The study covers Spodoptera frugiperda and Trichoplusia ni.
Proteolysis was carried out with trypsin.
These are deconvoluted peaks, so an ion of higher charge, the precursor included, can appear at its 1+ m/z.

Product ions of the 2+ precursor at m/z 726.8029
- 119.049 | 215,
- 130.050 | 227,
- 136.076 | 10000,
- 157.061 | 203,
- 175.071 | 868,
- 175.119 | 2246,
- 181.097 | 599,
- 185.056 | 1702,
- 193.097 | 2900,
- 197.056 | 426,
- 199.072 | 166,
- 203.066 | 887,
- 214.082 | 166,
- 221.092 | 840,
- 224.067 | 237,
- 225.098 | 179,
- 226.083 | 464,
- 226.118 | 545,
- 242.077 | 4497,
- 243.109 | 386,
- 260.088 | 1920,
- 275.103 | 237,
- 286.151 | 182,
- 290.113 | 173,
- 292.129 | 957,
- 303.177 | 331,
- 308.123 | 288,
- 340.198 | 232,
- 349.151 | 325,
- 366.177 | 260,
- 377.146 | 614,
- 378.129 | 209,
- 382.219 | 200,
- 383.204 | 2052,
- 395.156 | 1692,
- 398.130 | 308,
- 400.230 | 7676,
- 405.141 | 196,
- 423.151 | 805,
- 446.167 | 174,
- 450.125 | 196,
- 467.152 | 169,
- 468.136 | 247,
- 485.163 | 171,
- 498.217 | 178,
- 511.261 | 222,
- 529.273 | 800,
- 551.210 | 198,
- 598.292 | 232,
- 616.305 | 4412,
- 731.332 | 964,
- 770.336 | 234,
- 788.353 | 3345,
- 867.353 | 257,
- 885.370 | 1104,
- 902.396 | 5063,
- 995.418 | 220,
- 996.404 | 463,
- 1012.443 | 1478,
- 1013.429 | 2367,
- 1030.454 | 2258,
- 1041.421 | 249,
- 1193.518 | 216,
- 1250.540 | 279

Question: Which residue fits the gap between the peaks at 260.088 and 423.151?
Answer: Gap of 163.063 observed, consistent with residue mass 163.063 for tyrosine (Y).

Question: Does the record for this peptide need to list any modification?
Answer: None to report.

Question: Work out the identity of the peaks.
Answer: y1 175.119, y2 303.177, y3 400.230, y4 529.273, y5 616.305, y6 731.332, y7 788.353, y8 902.396, y9 1030.454, y10 1193.518, y11 1250.540, b2 203.066, b3 260.088, b4 423.151, b5 551.210, y2-NH3 286.151, y3-H2O 382.219, y3-NH3 383.204, y4-H2O 511.261, y5-H2O 598.292, y7-H2O 770.336, y8-NH3 885.370, y9-H2O 1012.443, y9-NH3 1013.429, b2-H2O 185.056, b3-H2O 242.077, b4-H2O 405.141, a2 175.071, a4 395.156, int(GY-CO) 193.097, int(GY) 221.092, int(PQ) 226.118, int(QN) 243.109, int(SGY-H2O) 290.113, int(YQ) 292.129, int(SGY) 308.123, int(GYQ) 349.151, Imm-Y 136.076

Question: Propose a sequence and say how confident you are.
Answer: DSGYQNGDSEPQR
Chance of being right: 0.99

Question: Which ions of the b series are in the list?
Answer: b2, b3, b4 and b5.

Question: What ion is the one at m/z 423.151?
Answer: m/z 423.151 is labelled b4, which refers to the first 4 residues (DSGY), charge 1+.

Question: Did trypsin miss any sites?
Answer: The peptide contains none.

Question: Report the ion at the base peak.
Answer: m/z 136.076 corresponds to Imm-Y, i.e. the immonium ion of tyrosine.